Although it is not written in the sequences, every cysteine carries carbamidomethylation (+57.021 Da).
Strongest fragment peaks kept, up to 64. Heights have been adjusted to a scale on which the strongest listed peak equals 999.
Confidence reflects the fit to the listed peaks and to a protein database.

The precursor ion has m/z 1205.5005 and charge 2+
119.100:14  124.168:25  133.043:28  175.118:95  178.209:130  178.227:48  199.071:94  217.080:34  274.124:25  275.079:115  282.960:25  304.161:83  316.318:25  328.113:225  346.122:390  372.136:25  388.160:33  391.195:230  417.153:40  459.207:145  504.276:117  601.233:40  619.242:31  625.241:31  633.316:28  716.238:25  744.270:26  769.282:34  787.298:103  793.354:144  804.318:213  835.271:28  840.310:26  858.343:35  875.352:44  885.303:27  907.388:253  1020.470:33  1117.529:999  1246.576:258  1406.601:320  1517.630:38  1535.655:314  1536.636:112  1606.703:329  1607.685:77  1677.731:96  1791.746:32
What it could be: {"DTEICNAAECEPLNCELSER": "99%"}
Modified residues: only the fixed ones; Calculated mass: 2408.9883 Da; Mass error: -0.8 ppm; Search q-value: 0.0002; Neutral mass: 2408.986 Da
Fragment matches: 1117.529: y9, 346.122: b3, 1606.703: y13, 1406.601: y11, 1535.655: y12, 1246.576: y10, 907.388: y7, 391.195: y3, 328.113: b3-H2O, 804.318: b7, 459.207: b4, 793.354: y6, 504.276: y4, 275.079: int CN, 1536.636: y12 isotope, 787.298: b7-NH3, 1677.731: y14, 175.118: y1, 199.071: b2-H2O, 304.161: y2, 1607.685: y13 isotope, 875.352: b8, 417.153: int CNAA, 601.233: b5-H2O, 1517.630: y12-H2O, 858.343: b8-NH3, 217.080: b2, 1020.470: y8, 388.160: int ICN, 1791.746: y15, 619.242: b5, 633.316: y5, 133.043: C(cam) immonium, 274.124: int IC, 716.238: b6-NH3

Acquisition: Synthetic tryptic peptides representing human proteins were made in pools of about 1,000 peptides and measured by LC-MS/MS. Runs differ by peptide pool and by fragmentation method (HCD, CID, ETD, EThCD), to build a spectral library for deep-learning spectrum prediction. Sample conditions: run type: standard; material: synthetic tryptic peptide pool. Instrument: Orbitrap Fusion ETD (fragmentation by HCD). Source: synthetic peptides.